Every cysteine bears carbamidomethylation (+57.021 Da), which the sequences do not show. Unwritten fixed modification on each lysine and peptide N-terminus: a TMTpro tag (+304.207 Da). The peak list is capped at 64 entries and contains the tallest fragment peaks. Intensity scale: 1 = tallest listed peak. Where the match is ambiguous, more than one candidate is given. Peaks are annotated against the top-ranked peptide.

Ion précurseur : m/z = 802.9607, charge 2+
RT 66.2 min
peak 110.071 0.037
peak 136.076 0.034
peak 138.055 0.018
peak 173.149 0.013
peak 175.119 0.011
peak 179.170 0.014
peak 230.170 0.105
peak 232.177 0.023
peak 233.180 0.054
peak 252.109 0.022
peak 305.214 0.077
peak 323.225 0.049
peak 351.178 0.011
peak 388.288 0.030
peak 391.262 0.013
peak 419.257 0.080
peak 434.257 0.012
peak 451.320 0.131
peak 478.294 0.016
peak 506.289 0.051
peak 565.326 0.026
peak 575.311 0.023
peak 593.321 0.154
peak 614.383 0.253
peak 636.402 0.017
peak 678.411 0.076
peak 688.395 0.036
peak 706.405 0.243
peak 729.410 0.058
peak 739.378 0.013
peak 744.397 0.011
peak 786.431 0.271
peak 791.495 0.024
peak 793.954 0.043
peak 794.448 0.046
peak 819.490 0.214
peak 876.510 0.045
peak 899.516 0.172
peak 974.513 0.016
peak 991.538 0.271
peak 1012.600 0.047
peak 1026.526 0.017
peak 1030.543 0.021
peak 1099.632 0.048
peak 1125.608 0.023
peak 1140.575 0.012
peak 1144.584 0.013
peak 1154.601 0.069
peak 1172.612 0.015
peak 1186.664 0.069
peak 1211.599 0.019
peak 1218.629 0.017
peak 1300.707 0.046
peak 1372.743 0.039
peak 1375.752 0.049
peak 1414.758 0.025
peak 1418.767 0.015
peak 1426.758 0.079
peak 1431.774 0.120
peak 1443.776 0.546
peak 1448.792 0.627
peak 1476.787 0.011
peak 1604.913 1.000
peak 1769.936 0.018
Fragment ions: 451.320 y1+ +K, 614.383 y2+ +Y, 729.410 y3+ +D, 786.431 y4+ +G, 899.516 y5+ +I, 1012.600 y6+ +I, 1099.632 y7+ +S, 1186.664 y8+ +S, 419.257 b1+ +N, 506.289 b2+ +S, 593.321 b3+ +S, 706.405 b4+ +I, 819.490 b5+ +I, 876.510 b6+ +G, 991.538 b7+ +D, 1154.601 b8+ +Y, 575.311 b3-H2O+, 688.395 b4-H2O+, 974.513 b7-NH3+, 391.262 a1+, 478.294 a2+, 565.326 a3+, 678.411 a4+, 791.495 a5+, 793.954 prec-H2O++, 794.448 prec-NH3++, 1604.913 prec+, 136.076 immonium Y, 305.214 cleaved tag
Leading candidate: NSSIIGDYK [0.99]
Mods: only the fixed ones
Molecular formula: C59[13C]14H119N13[15N]4O22
Calculated monoisotopic mass: 1603.9067 Da
Explained intensity: 63%
Backbone bonds with an ion: 8 of 8
Protein match: RAB GTPase activating protein 1 (Rabgap1, D3ZX42)
Species: Rattus norvegicus
Precursor neutral mass: 1603.907 Da

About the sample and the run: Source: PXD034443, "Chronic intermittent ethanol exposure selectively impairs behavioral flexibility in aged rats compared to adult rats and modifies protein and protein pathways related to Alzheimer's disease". Species: Rattus norvegicus. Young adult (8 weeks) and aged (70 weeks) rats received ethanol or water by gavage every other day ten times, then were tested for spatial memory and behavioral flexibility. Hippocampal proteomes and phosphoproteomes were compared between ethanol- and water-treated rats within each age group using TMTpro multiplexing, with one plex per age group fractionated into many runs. Recorded for this sample: material: hippocampus; time: young adult (8 weeks old at start); tmt mix: ethanol gavage and water gavage rats; fraction: 5. Enzyme: trypsin. Spectra from Q Exactive HF.